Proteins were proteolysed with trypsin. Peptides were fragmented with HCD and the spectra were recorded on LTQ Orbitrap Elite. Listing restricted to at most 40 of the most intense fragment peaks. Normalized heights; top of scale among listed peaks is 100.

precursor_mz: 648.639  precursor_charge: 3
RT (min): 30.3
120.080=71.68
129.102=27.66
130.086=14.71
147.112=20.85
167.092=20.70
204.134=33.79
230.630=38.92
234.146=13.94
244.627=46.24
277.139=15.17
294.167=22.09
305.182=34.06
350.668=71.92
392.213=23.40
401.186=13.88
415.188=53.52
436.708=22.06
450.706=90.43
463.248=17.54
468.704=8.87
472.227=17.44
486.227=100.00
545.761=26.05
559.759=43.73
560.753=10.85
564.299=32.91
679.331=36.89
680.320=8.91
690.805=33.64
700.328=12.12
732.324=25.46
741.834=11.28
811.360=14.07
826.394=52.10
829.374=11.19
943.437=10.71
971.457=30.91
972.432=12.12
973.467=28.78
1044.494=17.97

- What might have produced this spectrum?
  HRH[+57.0215]PDEAAFFDTASTGK (confidence 0.85)

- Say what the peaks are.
  m/z 486.23: b8^2+
m/z 450.71: b7^2+
m/z 350.67: b5^2+
m/z 120.08: immonium F
m/z 415.19: b6^2+
m/z 826.39: y8
m/z 244.63: b3^2+
m/z 559.76: b9^2+
m/z 679.33: y7
m/z 305.18: y3
m/z 204.13: y2
m/z 690.81: b11^2+
m/z 564.30: y6
m/z 971.46: b8
m/z 973.47: y9
m/z 129.10: y1-18
m/z 732.32: b12-18^2+
m/z 392.21: y4
m/z 294.17: b2
m/z 147.11: y1
m/z 1044.49: y10
m/z 463.25: y5
m/z 277.14: b2-17
m/z 130.09: y1-17
m/z 811.36: b6-18
m/z 700.33: b5
m/z 829.37: b6

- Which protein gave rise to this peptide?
  Fibrinogen alpha chain (FGA, P02671), residues 511 to 527.

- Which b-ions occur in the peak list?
  b2, b3, b5, b6, b7, b8, b9 and b11.

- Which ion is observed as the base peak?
  For m/z 486.227, the assignment is b8^2+: the first 8 residues (HRHPDEAA), charge 2+.